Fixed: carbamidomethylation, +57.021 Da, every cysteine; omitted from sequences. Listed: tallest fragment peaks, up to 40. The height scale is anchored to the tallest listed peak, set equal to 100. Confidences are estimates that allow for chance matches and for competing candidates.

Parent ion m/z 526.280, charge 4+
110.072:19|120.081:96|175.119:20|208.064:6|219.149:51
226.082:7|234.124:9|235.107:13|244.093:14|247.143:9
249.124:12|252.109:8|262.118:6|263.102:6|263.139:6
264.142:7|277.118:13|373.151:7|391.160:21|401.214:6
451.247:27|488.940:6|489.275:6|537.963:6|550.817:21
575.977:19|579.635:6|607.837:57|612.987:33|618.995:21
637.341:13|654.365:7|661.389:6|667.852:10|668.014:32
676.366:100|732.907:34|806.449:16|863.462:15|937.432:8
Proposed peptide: VFENFLHNSIFVPRPER via the M+1 peak (very likely)
Intensity explained: 88% | From protein: Insulin-like growth factor 1 receptor (IGF1R, P08069) | Residues: 721-737 | Species: Homo sapiens | Neutral mass: 2101.091 Da (M+1 peak)
Labelled peaks: y11(2+) 676.366; imm. F 120.081; y10(2+) 607.837; a2 219.149; y12(2+) 732.907; y16(3+) 668.014; y11(3+) 451.247; y15(3+) 618.995; internal FEN 391.160; y9(2+) 550.817; y1 175.119; imm. H 110.072; y14(3+) 575.977; y13(2+) 806.449; y14(2+) 863.462; internal EN 244.093; internal FE 277.118; y5-NH3 637.341; internal FE-CO 249.124; y11-NH3(2+) 667.852; b2 247.143; internal NF-CO 234.124; internal HN 252.109; internal EN-H2O 226.082; internal FEN-H2O 373.151; y5 654.365; internal NF 262.118; y3 401.214; y12(3+)+i 489.275; y12(3+) 488.940; y13(3+) 537.963

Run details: Biological source: Homo sapiens. The protease here was trypsin. Fragmented by HCD.